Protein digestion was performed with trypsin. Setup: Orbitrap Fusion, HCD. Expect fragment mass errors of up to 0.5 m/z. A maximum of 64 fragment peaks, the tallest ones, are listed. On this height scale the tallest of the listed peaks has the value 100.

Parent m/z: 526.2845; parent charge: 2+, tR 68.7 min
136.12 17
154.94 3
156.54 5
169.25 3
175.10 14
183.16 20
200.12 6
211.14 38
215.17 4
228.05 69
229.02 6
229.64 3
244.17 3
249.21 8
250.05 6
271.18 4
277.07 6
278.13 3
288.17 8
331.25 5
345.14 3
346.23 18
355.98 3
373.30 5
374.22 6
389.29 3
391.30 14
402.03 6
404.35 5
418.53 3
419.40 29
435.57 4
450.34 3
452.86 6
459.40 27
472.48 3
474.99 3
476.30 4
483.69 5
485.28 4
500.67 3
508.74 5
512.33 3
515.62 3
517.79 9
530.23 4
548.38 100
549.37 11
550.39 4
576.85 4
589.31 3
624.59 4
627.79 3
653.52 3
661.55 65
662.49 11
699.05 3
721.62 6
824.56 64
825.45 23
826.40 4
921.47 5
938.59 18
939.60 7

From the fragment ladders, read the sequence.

Precursor m/z = 526.2845, charge = 2+, neutral mass = 1050.554 Da.

Starting from water plus a proton (19.018), the y series reads from the C-terminus:
y1 175.10: +156.08 = R
y2 288.17: +113.07 = L/I
y3 419.40: +131.23 = M
y4 548.38: +128.98 = E
y5 661.55: +113.17 = L/I
y6 824.56: +163.01 = Y
y7 938.59: +114.03 = N
Step from the last y ion to MH+: 112.97 = L/I

The b-ion series, read from the N-terminus, with a start of 1.007 (one proton):
b2 228.05: +227.04 = a gap that could be A + R, or K/Q + V, or L/I + N
b3 391.30: +163.25 = Y

Spectrum assigned to LNYIEMLR (calc. 1050.553 Da). These steps cannot tell L from I.

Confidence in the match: 99%
Assigned peaks:
y1	175.10
y2	288.17
y3	419.40
y4	548.38
y5	661.55
y6	824.56
y7	938.59
b2	228.05
b3	391.30
y2-NH3	271.18
b2-NH3	211.14
b3-H2O	373.30
b3-NH3	374.22
imm Y	136.12
y4 iso1	549.37
y5 iso1	662.49
y6 iso1	825.45
y7 iso1	939.60